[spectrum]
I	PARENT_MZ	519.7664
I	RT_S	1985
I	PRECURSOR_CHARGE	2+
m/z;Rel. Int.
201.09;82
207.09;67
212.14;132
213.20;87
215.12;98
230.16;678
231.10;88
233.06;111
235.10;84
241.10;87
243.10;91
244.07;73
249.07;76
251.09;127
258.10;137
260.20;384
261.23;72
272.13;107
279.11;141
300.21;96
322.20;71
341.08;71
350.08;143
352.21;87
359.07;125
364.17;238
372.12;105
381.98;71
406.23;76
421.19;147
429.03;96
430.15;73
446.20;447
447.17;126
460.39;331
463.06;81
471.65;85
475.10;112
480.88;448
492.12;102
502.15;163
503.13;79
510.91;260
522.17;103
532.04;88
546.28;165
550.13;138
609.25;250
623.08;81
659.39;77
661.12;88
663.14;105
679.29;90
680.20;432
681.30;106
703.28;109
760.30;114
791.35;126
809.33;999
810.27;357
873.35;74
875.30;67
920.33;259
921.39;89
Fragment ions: 230.16 = b2, 243.10 = y2-NH3, 260.20 = y2, 341.08 = b3-H2O, 359.07 = b3, 430.15 = b4, 446.20 = y3, 447.17 = y3 isotope, 510.91 = parent-H2O++, 609.25 = y4, 680.20 = y5, 681.30 = y5 isotope, 791.35 = y6-H2O, 809.33 = y6, 810.27 = y6 isotope, 875.30 = b7-NH3
Proposed peptide: TQEAYWLK
How sure: near certain
Runners-up: none found
Molecular formula: C49H71N11O14; Calculated monoisotopic mass: 1037.5182 Da; Intensity explained: 45%; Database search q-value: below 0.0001; Protein match: Plipastatin synthase subunit A (ppsA, P39845); Organism: Bacillus subtilis; Measured neutral mass: 1037.518 Da; Stretches of unproven order: T1-Q2, L7-K8

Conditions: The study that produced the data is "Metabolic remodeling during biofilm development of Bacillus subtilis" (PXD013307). The biological source of the sample is Bacillus subtilis subsp. subtilis NCIB 3610 = ATCC 6051 = DSM 10. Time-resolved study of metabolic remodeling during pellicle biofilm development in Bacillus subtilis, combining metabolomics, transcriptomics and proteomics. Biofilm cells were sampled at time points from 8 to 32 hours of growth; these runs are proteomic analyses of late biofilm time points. The sample: strain: NCIB 3610; material: pellicle biofilm cells; time: 28 h. Digestion of the proteins employed trypsin. Acquired with HCD fragmentation. Fragment tolerance: 0.5 m/z.